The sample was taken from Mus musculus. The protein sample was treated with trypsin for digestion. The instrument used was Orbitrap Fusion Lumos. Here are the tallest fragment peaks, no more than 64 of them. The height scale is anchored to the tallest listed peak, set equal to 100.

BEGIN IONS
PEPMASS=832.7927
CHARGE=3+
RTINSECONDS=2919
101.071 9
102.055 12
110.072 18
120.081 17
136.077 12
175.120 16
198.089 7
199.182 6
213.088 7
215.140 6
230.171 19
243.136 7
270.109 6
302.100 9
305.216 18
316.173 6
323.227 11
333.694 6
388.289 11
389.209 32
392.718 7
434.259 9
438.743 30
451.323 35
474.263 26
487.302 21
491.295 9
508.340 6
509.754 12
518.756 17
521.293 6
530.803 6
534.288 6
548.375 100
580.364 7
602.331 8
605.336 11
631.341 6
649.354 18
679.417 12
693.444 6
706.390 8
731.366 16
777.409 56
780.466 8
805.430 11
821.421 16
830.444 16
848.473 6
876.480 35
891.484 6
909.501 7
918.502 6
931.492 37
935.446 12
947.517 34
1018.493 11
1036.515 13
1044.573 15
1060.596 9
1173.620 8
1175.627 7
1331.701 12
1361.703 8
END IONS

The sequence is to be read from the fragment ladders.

The neutral mass of the precursor (m/z 832.7927, 3+) is 2495.356 Da.

The y ladder begins at 19.018 (water plus a proton) and is read from the C-terminus:
y1 451.323: +432.305 = K(+304.21)
y2 548.375: +97.052 = P
y3 679.417: +131.042 = M
y4 780.466: +101.049 = T
y5 909.501: +129.035 = E
What remains between the final y ion and the whole peptide (MH+)? 1586.86 = a gap, left open

b ladder (N-terminus first), start = proton (1.007):
b1 434.259: +433.252 = E with the terminal +304.21
b2 521.293: +87.034 = S
b3 649.354: +128.061 = Q
b4 777.409: +128.055 = Q
b5 876.480: +99.071 = V
b6 947.517: +71.037 = A
b7 1060.596: +113.079 = L/I
b8 1175.627: +115.031 = D
b? 1361.703: +186.076 = a mass that would fit W, or A + D, or E + G

Across the two ladders, b 1361.703 to the complement of y 909.501: 226.17 = tentatively L/I + L/I

Together the steps give (tmtpro)-ESQQVALD[186.076 Da][226.17 Da]ETMPK(tmtpro), with each open stretch written as its mass. Read L as L or I.

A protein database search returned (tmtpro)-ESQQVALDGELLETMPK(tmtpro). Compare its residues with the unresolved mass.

186.076 Da is GE, whose residues add up to 186.064.
226.17 Da is LL, whose residues add up to 226.168.
Its calculated mass is 2495.344 Da, and the precursor gives 2495.356.

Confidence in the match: very high, 99%
Peak assignments: [(548.38, "y2"), (777.41, "b4"), (451.32, "y1"), (876.48, "b5"), (947.52, "b6"), (649.35, "b3"), (305.22, "whole tag"), (679.42, "y3"), (102.06, "Imm-E"), (1060.60, "b7"), (101.07, "Imm-Q"), (434.26, "b1"), (302.10, "int DGE"), (780.47, "y4"), (1361.70, "b10"), (1175.63, "b8"), (909.50, "y5"), (521.29, "b2"), (631.34, "b3-H2O")]